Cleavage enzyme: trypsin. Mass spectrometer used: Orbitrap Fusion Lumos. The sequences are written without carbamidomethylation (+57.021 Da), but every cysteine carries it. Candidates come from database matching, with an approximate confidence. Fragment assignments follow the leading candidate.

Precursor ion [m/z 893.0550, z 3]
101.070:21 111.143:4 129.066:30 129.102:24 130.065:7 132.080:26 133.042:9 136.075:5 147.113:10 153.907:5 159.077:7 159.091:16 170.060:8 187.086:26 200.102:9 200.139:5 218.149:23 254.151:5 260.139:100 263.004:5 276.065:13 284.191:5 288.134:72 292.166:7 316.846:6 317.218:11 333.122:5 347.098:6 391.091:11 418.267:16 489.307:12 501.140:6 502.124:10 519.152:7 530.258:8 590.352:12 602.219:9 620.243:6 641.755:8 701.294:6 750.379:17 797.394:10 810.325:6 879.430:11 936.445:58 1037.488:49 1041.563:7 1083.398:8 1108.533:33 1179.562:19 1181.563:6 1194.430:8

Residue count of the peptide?
It has 24 residues.

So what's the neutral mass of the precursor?
A neutral mass of 2676.143 Da follows from (m/z − 1.00728) × 3.

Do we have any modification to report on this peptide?
Negative.

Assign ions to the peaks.
mz,ion
147.113,y1 +K
218.149,y2 +A
317.218,y3 +V
418.267,y4 +T
489.307,y5 +A
590.352,y6 +T
750.379,y7 +C
879.430,y8 +E
936.445,y9 +G
1037.488,y10 +T
1108.533,y11 +A
1179.562,y12 +A
288.134,b2 +TW
129.102,y1-H2O
200.139,y2-H2O
260.139,a2
159.077,int. SA
200.102,int. AQ
276.065,int. DC
292.166,int. YK
333.122,int. CTA
391.091,int. DCD
519.152,int. QDCD
101.070,immonium Q
133.042,immonium C(cam)
136.075,immonium Y
159.091,immonium W

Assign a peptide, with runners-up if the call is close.
TWQDCDYKDSAQAATGECTATVAK (98%)

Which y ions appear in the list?
y1, y2, y3, y4, y5, y6, y7, y8, y9, y10, y11 and y12.